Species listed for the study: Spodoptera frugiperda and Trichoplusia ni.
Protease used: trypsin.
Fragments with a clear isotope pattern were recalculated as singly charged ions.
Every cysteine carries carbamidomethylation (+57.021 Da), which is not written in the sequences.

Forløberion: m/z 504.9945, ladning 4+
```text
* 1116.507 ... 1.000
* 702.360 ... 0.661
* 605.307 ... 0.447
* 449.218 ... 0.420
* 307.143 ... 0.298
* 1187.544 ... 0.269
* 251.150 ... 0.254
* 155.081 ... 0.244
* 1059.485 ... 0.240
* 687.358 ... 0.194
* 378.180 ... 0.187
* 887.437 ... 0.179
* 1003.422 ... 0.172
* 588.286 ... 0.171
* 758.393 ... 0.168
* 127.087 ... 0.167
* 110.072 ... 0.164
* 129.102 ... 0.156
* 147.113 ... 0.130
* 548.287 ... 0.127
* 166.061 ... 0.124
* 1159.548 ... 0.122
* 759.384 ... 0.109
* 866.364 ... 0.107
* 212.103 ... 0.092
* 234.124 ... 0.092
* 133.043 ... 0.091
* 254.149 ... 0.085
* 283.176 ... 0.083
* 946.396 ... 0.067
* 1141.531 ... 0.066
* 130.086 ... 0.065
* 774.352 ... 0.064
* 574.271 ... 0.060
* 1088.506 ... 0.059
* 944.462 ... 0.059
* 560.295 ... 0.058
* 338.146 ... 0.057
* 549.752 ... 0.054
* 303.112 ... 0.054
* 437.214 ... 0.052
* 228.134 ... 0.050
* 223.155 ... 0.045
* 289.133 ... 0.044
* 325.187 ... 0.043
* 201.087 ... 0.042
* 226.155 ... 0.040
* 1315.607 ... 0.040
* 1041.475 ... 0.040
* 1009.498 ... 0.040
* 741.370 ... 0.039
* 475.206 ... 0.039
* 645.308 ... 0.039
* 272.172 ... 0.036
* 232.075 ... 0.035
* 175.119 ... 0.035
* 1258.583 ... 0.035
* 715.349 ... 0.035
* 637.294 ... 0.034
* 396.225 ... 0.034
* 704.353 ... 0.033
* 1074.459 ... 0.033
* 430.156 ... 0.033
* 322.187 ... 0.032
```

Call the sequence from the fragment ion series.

Taking the precursor at m/z 504.9945 with its charge of 4+, we get a neutral mass of 2015.949 Da.

y series, reading in from the C-terminus, initial value water plus a proton (19.018):
y1 147.113: +128.095 = K
y2 307.143: +160.030 = C(+57.02)
y3 378.180: +71.037 = A
y4 449.218: +71.038 = A
y5 548.287: +99.069 = V
y6 605.307: +57.020 = G
y7 702.360: +97.053 = P
y8 759.384: +57.024 = G
Last y -> MH+ (whole peptide): 1257.57 = an unread stretch

b series, N-terminal end first, starting from the mass of a proton (1.007):
b2 251.150: +250.143 = possibly H + L/I
b3 322.187: +71.037 = A
b5 588.286: +266.099 = possibly E + H
b6 687.358: +99.072 = V
b7 758.393: +71.035 = A
b8 887.437: +129.044 = E
b9 944.462: +57.025 = G
b10 1059.485: +115.023 = D
b11 1116.507: +57.022 = G
b12 1187.544: +71.037 = A
b13 1258.583: +71.039 = A
b14 1315.607: +57.024 = G

Reading, N- to C-terminus: <250.143>A<266.099>VAEGDGAAGPGVAACK (unresolved stretches are given as masses).

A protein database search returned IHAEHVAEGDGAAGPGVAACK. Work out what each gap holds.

IH weighs 250.143, for the gap of 250.143.
EH weighs 266.102, for the gap of 266.099.
The peptide's calculated mass is 2015.948 Da.

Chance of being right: 99%
Marked peaks: b11 (1116.507), y7 (702.360), y6 (605.307), y4 (449.218), y2 (307.143), b12 (1187.544), b2 (251.150), internal GP (155.081), b10 (1059.485), b6 (687.358), y3 (378.180), b8 (887.437), b5 (588.286), b7 (758.393), internal GP-28 (127.087), immonium H (110.072), y1-18 (129.102), y1 (147.113), y5 (548.287), a12 (1159.548), y8 (759.384), internal GPG (212.103), immonium C(cam) (133.043), internal PGV (254.149), y1-17 (130.086), a11 (1088.506), b9 (944.462), a5 (560.295), internal HAE (338.146), b11-18^2 (549.752), internal AAC (303.112), internal AEHV (437.214), internal GVA (228.134), a2 (223.155), y2-18 (289.133), internal PGVA (325.187), internal AE (201.087), b14 (1315.607), b10-18 (1041.475), internal HAEH (475.206), internal AC (232.075), b13 (1258.583), internal PGVAA (396.225), b3 (322.187)